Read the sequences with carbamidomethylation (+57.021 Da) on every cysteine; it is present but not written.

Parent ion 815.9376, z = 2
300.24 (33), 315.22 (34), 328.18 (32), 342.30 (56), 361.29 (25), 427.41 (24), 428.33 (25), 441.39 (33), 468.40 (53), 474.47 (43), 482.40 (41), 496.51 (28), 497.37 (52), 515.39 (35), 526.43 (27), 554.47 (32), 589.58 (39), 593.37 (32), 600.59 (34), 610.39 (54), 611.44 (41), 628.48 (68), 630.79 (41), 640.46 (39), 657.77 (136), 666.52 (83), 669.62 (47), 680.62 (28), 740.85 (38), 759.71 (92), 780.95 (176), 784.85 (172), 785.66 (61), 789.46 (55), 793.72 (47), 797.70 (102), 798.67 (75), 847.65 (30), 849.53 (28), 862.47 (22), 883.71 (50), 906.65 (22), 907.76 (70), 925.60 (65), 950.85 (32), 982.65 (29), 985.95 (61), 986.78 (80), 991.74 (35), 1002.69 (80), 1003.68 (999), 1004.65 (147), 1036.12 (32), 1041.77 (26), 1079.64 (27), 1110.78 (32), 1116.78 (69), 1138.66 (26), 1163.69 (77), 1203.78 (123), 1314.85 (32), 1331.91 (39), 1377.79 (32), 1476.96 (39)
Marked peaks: b(2) (300.24) | b(3) (428.33) | y(4) (468.40) | b(4)-H2O (497.37) | b(4) (515.39) | b(5)-H2O (610.39) | b(5) (628.48) | y(6) (640.46) | y(12)^2 (666.52) | y(13)^2 (759.71) | b(7) (862.47) | y(8) (906.65) | b(8) (991.74) | y(9) (1003.68) | y(9) isotope (1004.65) | y(10) (1116.78) | b(10) (1163.69) | y(11) (1203.78) | y(12)-NH3 (1314.85) | y(12) (1331.91) | b(12) (1377.79) | b(13) (1476.96)
Proposed sequence: IWQSLPHEGDTIVK[Label:13C(6)15N(2)] 99%
Mods: a heavy SILAC label on K14 | Calculated monoisotopic mass: 1629.8606 Da | Mass error: +0.0 ppm | Matched intensity: 50% | Source protein: Valine--tRNA ligase (valS, A6QHJ8) | Residues: 691-704 | Species: Staphylococcus aureus | Measured neutral mass: 1629.861 Da

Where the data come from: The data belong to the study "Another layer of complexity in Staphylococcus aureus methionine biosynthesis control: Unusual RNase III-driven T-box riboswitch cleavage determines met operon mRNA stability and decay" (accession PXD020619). Species of origin: Staphylococcus aureus subsp. aureus str. Newman. Sample conditions: strain: Newman; material: cells; medium: chemically defined medium without methionine; treatment: methionine addition after methionine deprivation; dose: 10 mM methionine. Cleaved with trypsin. Fragment masses are of low resolution, good to about 0.5 m/z.